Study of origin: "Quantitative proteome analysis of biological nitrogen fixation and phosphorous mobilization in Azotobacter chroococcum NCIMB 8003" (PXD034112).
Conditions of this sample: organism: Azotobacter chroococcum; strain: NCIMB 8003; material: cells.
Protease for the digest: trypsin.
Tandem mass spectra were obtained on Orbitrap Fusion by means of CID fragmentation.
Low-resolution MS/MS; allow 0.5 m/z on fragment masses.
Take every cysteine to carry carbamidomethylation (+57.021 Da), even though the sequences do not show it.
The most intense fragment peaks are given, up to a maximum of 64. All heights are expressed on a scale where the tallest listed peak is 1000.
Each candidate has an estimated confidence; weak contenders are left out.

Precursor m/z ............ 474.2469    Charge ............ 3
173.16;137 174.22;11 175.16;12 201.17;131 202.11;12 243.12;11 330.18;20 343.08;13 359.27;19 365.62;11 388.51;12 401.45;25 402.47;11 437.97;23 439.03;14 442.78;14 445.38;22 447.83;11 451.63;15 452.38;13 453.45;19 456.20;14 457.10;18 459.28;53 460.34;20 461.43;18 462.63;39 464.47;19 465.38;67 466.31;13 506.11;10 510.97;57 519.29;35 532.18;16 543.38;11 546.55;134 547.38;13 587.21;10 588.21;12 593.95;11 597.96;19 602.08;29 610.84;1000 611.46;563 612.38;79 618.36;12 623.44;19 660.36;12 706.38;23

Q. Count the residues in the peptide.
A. It contains 12 residues.

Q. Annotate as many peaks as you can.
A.
y4	519.29
y7^2	445.38
y8^2	510.97
y9^2	546.55
y10^2	610.84
b2	201.17
a2	173.16

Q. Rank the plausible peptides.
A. TVEAMRDVCIAR [99%]